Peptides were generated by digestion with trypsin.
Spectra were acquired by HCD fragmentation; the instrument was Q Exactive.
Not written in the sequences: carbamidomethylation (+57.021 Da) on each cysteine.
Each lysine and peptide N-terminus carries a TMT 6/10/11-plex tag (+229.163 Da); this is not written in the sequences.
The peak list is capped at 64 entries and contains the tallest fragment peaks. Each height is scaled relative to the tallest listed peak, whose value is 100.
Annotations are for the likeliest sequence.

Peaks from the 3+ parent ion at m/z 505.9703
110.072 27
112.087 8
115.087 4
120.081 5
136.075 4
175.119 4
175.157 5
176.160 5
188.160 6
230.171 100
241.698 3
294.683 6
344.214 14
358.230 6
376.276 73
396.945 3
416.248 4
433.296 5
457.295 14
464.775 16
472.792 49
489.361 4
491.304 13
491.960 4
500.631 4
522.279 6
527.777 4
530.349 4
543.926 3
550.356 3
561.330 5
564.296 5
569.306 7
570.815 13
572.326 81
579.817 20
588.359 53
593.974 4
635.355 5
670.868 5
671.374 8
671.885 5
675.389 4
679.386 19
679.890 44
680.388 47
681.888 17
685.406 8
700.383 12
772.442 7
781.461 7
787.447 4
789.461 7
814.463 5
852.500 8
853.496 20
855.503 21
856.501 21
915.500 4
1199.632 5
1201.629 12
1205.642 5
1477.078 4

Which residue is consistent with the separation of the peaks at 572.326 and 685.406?
The gap amounts to 113.080; the matching residue is leucine or isoleucine (L/I) at residue mass 113.084.

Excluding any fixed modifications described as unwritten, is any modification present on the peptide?
No modification to report.

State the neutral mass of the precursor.
Multiplying (m/z − 1.00728) by 3 gives a neutral mass of 1514.889 Da.

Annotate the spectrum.
- Imm-R-NH3, 112.087
- cleaved tag, 230.171
- y3++, 294.683
- b1+, 344.214
- y1+, 376.276
- y5++, 416.248
- b2+, 457.295
- b6++, 464.775
- y6++, 472.792
- y2+, 491.304
- b8++, 570.815
- b3+, 572.326
- y3+, 588.359
- b4+, 685.406
- b5+, 772.442
- y5-NH3+, 814.463

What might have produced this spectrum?
NLDISRPDK
Conf.: firm
Other contenders: nothing close

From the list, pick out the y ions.
y1, y2, y3, y5 and y6.